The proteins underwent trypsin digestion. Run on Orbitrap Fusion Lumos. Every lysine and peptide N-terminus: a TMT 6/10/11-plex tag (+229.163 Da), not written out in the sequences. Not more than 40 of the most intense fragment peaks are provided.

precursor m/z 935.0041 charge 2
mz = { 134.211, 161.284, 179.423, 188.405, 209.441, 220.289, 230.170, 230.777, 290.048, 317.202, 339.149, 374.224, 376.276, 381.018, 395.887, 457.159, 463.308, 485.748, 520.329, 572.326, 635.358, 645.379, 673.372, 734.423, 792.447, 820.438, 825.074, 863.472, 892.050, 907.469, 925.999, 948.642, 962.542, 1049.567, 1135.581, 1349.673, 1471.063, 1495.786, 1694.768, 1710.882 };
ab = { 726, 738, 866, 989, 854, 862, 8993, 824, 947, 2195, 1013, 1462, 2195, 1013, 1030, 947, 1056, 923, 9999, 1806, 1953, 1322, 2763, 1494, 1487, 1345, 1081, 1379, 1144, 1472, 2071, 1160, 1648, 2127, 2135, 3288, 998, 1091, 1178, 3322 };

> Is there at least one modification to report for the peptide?
Negative.

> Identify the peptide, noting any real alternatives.
SGPTTFSVEVDGSK
Confidence: confident, 99%

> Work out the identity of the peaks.
cleaved tag 230.17 | b1+ 317.20 | b2+ 374.22 | y1+ 376.28 | y2+ 463.31 | y3+ 520.33 | b4+ 572.33 | y4+ 635.36 | a5+ 645.38 | b5+ 673.37 | y5+ 734.42 | a6+ 792.45 | b6+ 820.44 | y6+ 863.47 | b7+ 907.47 | prec-H2O++ 926.00 | y7+ 962.54 | y8+ 1049.57 | b9+ 1135.58 | b11+ 1349.67 | y12+ 1495.79

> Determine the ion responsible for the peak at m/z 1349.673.
At m/z 1349.673: b11+, corresponding to the first 11 residues (SGPTTFSVEVD), charge 1+.

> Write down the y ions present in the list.
y1, y2, y3, y4, y5, y6, y7, y8 and y12.